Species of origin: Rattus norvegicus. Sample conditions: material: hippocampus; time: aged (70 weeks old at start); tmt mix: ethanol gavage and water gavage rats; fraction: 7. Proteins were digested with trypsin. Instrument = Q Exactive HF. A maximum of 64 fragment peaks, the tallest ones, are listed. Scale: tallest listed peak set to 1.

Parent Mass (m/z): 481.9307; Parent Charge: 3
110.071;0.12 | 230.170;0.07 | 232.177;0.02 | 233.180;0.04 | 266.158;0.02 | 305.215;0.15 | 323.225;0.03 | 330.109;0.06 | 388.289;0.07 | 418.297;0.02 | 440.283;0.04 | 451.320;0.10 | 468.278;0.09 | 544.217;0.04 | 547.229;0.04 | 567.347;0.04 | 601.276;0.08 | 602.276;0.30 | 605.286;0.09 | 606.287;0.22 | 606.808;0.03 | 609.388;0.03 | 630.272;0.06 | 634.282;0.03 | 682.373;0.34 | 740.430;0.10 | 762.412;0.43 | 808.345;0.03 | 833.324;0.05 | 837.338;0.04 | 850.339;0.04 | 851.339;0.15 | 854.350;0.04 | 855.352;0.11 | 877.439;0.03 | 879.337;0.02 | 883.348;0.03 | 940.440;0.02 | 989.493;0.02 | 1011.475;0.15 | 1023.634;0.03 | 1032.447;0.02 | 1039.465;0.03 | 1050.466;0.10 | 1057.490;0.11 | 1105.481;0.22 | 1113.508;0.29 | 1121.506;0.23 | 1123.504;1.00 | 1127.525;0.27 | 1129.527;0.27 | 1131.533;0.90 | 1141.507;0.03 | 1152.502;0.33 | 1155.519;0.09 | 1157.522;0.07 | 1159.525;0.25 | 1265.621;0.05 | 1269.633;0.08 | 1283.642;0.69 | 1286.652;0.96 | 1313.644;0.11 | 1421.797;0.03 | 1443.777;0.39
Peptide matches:
- (tmtpro)-YVDMSAK(tmtpro) and a sodium ion in place of a proton (+21.982 Da), position not fixed by the fragments (40%)
Observed mass: 1442.770 Da
Peak assignments:
110.071;0.12 = unknown | 230.170;0.07 = unknown | 232.177;0.02 = unknown | 233.180;0.04 = unknown | 266.158;0.02 = unknown | 305.215;0.15 = tag ion | 323.225;0.03 = unknown | 330.109;0.06 = unknown | 388.289;0.07 = unknown | 418.297;0.02 = unknown | 440.283;0.04 = a1 | 451.320;0.10 = y1 | 468.278;0.09 = b1 | 544.217;0.04 = unknown | 547.229;0.04 = unknown | 567.347;0.04 = b2 | 601.276;0.08 = unknown | 602.276;0.30 = unknown | 605.286;0.09 = unknown | 606.287;0.22 = unknown | 606.808;0.03 = unknown | 609.388;0.03 = y3 | 630.272;0.06 = unknown | 634.282;0.03 = unknown | 682.373;0.34 = unknown | 740.430;0.10 = y4 | 762.412;0.43 = unknown | 808.345;0.03 = unknown | 833.324;0.05 = unknown | 837.338;0.04 = unknown | 850.339;0.04 = unknown | 851.339;0.15 = unknown | 854.350;0.04 = unknown | 855.352;0.11 = unknown | 877.439;0.03 = y5 | 879.337;0.02 = unknown | 883.348;0.03 = unknown | 940.440;0.02 = unknown | 989.493;0.02 = unknown | 1011.475;0.15 = unknown | 1023.634;0.03 = unknown | 1032.447;0.02 = unknown | 1039.465;0.03 = unknown | 1050.466;0.10 = unknown | 1057.490;0.11 = unknown | 1105.481;0.22 = unknown | 1113.508;0.29 = unknown | 1121.506;0.23 = unknown | 1123.504;1.00 = unknown | 1127.525;0.27 = unknown | 1129.527;0.27 = unknown | 1131.533;0.90 = unknown | 1141.507;0.03 = unknown | 1152.502;0.33 = unknown | 1155.519;0.09 = unknown | 1157.522;0.07 = unknown | 1159.525;0.25 = unknown | 1265.621;0.05 = unknown | 1269.633;0.08 = unknown | 1283.642;0.69 = unknown | 1286.652;0.96 = unknown | 1313.644;0.11 = unknown | 1421.797;0.03 = unknown | 1443.777;0.39 = p